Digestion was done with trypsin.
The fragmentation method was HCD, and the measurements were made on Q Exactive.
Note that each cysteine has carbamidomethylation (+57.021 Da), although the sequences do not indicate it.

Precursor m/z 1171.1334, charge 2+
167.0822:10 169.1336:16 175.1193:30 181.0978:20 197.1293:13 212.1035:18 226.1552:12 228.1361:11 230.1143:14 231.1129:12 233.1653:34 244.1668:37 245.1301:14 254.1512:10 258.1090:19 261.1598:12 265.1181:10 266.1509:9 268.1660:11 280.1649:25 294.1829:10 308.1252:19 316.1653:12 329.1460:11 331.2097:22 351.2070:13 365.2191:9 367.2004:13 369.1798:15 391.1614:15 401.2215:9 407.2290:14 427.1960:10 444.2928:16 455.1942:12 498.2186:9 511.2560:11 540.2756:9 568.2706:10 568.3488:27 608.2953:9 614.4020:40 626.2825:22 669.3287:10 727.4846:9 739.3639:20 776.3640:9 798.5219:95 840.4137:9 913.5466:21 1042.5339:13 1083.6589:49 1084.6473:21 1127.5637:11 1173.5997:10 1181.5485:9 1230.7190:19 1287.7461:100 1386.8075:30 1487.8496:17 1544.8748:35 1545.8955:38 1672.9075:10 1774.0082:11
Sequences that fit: {"FISGYTQGTVGFGLDAIGLLGVR": 0.99}
Mods: none
Molecular formula: C108H169N27O31
Mass error: +1.9 ppm
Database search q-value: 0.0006
Neutral mass: 2340.252 Da
Residues the ladder does not order: F1-I2, S3-Y5, G13-L14, G18-L19, G21-V22
Ion assignments: y13 = 1287.7461, y8 = 798.5219, y11 = 1083.6589, y6 = 614.4020, y16 = 1544.8748, a2 = 233.1653, y1 = 175.1193, y14 = 1386.8075, y3 = 331.2097, y9 = 913.5466, y12 = 1230.7190, internal-SGY = 308.1252, internal-TQ-H2O = 212.1035, y15 = 1487.8496, y4 = 444.2928, internal-TQ = 230.1143, b2 = 261.1598, y18 = 1774.0082, internal-YT = 265.1181, b5 = 568.2706, b6 = 669.3287, y7 = 727.4846